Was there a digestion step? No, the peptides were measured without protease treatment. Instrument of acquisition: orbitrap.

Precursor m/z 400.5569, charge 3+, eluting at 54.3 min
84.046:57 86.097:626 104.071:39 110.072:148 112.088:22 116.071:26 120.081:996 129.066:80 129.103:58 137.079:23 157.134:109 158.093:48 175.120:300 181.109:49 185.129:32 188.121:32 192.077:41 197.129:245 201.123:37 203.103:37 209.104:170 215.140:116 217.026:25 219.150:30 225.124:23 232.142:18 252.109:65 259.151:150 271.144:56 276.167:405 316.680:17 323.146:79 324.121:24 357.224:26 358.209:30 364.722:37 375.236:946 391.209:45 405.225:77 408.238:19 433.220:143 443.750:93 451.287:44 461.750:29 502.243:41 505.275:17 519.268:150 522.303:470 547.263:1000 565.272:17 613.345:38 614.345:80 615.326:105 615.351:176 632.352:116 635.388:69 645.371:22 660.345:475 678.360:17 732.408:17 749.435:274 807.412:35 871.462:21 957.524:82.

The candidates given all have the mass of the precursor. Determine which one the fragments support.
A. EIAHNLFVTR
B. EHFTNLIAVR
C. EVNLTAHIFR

Candidate A. Match counts for b and y ions: 11 for A, 1 for B and 1 for C.

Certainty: 99%
Annotation: 84.046 = Imm-E-H2O; 86.097 = Imm-L/I; 110.072 = Imm-H; 112.088 = Imm-R-NH3; 120.081 = Imm-F; 157.134 = internal IA-CO; 158.093 = y1-NH3; 175.120 = y1; 181.109 = internal AH-CO; 185.129 = internal IA; 188.121 = y3 2+; 201.123 = internal VT; 209.104 = internal AH; 215.140 = a2; 225.124 = b2-H2O; 252.109 = internal HN; 276.167 = y2; 323.146 = internal AHN; 357.224 = y3-H2O; 358.209 = y3-NH3; 375.236 = y3; 433.220 = b4-H2O; 443.750 = y7 2+; 505.275 = y4-NH3; 522.303 = y4; 547.263 = b5-H2O; 565.272 = b5; 635.388 = y5; 660.345 = b6-H2O; 678.360 = b6; 732.408 = y6-NH3; 749.435 = y6; 807.412 = b7-H2O; 957.524 = y8